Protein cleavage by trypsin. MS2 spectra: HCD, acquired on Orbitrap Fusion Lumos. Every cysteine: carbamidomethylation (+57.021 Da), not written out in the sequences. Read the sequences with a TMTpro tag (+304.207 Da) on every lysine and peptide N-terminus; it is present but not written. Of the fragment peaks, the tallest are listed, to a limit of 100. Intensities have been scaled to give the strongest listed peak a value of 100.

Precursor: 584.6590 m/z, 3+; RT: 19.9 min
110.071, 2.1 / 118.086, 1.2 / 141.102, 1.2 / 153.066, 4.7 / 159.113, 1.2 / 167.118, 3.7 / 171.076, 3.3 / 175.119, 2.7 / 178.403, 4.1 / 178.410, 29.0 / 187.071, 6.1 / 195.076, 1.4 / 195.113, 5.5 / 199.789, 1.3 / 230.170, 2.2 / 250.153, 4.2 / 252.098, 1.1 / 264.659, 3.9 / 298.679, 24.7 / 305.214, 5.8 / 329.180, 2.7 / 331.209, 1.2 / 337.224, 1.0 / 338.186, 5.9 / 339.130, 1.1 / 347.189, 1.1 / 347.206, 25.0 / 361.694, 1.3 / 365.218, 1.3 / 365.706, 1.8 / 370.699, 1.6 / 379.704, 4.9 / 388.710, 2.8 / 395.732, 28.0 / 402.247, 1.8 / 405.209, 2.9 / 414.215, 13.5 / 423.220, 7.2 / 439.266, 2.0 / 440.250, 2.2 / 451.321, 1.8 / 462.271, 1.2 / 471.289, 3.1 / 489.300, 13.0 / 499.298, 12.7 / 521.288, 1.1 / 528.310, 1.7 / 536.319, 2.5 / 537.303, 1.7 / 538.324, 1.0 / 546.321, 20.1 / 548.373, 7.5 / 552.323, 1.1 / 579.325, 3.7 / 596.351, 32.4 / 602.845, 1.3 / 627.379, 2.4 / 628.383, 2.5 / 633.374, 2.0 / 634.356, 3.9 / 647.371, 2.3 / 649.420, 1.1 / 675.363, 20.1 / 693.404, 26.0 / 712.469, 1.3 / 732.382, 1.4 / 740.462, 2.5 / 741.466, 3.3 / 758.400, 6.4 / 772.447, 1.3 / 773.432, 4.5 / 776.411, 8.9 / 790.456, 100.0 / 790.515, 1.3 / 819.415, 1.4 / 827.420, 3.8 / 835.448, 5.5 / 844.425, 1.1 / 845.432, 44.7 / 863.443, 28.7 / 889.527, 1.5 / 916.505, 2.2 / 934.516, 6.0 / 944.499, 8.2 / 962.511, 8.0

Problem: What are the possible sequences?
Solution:
1. PSGETSVPPPPAVGR (99%)

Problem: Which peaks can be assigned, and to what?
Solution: 175.119 y1+, 331.209 y3+, 402.247 y4+, 499.298 y5+, 250.153 y5++, 596.351 y6+, 298.679 y6++, 693.404 y7+, 347.206 y7++, 790.456 y8+, 395.732 y8++, 889.527 y9+, 489.300 b2+, 546.321 b3+, 675.363 b4+, 776.411 b5+, 863.443 b6+, 962.511 b7+, 579.325 y6-NH3+, 773.432 y8-NH3+, 471.289 b2-H2O+, 528.310 b3-H2O+, 758.400 b5-H2O+, 845.432 b6-H2O+, 944.499 b7-H2O+, 647.371 a4+, 835.448 a6+, 934.516 a7+, 167.118 internal-PP-CO, 187.071 internal-GE, 195.113 internal-PP, 365.218 internal-PPAV, 462.271 internal-PPPAV, 305.214 cleaved tag